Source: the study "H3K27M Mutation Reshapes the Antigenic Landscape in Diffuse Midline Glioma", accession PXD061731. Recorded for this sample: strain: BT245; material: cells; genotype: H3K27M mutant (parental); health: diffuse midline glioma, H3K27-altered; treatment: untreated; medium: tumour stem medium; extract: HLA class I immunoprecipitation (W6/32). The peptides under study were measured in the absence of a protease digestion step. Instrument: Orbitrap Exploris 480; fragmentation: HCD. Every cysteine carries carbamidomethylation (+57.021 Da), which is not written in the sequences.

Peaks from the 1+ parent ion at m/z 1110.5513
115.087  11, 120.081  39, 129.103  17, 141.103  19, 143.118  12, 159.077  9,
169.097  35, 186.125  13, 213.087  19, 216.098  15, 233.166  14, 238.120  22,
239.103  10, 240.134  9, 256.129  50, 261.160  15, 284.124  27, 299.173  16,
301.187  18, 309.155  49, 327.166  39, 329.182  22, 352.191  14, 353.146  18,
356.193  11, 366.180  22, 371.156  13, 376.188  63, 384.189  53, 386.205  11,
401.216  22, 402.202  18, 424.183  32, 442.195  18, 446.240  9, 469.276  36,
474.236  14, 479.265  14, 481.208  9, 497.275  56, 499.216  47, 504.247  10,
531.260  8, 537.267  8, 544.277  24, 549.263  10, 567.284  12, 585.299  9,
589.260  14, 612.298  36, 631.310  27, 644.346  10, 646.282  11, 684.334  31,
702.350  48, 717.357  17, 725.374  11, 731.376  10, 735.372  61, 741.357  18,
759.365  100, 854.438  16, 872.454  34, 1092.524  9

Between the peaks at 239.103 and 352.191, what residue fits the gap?
The residue mass of leucine or isoleucine (L/I) is 113.084, which matches the gap of 113.088.

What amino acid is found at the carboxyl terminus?
Tyrosine (Y).

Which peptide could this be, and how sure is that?
FLDPASAGIGY
Match confidence: 99%

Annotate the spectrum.
120.081 = imm(F), 216.098 = internal SAG, 233.166 = a2, 238.120 = internal PAS-H2O, 239.103 = y2, 256.129 = internal PAS, 261.160 = b2, 284.124 = internal DPA, 299.173 = internal AGIG, 327.166 = internal PASA, 329.182 = internal SAGI, 352.191 = y3, 371.156 = internal DPAS, 376.188 = b3, 384.189 = internal PASAG, 497.275 = internal PASAGI, 544.277 = b5, 549.263 = y6-H2O, 567.284 = y6, 631.310 = b6, 684.334 = b7-H2O, 702.350 = b7, 717.357 = y8-H2O, 731.376 = a8, 735.372 = y8, 741.357 = b8-H2O, 759.365 = b8, 854.438 = b9-H2O, 872.454 = b9, 1092.524 = p-H2O